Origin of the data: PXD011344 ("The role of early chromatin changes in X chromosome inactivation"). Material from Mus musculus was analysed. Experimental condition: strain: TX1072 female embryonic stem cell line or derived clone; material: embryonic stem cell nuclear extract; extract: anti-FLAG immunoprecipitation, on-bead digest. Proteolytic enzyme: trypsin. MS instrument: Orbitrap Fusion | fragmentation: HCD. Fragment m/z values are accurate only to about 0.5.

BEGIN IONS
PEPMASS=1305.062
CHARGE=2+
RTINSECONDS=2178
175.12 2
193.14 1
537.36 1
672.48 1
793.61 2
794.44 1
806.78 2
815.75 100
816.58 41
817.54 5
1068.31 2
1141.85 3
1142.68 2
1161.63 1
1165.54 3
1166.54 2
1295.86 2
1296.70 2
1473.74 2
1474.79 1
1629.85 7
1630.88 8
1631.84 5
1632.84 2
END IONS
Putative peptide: unknown